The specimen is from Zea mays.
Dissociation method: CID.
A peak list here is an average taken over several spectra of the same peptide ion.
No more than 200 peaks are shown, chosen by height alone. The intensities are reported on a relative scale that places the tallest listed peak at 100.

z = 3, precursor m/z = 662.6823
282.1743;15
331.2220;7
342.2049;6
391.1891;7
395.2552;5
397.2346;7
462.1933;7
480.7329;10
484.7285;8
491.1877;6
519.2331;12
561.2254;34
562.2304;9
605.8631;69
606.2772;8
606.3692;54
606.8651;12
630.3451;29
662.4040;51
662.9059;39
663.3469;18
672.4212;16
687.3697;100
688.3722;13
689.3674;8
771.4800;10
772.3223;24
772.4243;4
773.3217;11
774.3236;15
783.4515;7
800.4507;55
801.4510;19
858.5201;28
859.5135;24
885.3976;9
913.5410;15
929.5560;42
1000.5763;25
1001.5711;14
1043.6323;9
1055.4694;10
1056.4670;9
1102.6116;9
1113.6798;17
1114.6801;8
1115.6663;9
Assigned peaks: 630.3451 = y6+, 687.3697 = y7+, 800.4507 = y8+, 913.5410 = y9+, 1000.5763 = y10+, 561.2254 = b5+, 772.3223 = b7+, 885.3976 = b8+, 1055.4694 = b10-H2O+, 282.1743 = internal IAP, 562.2304 = b5+ isotope, 688.3722 = y7+ isotope, 689.3674 = y7+ 2nd isotope, 773.3217 = b7+ isotope, 801.4510 = y8+ isotope, 1001.5711 = y10+ isotope, 1056.4670 = b10-H2O+ isotope
Peptide candidates:
  M(ox)NDIAPNLTSLIGEVVGAR | 90%
Monoisotopic mass: 1985.0252 Da
Share of listed intensity explained: 43%
Order not fixed by the main ion series: M1-A5, P6-N7, E14-R19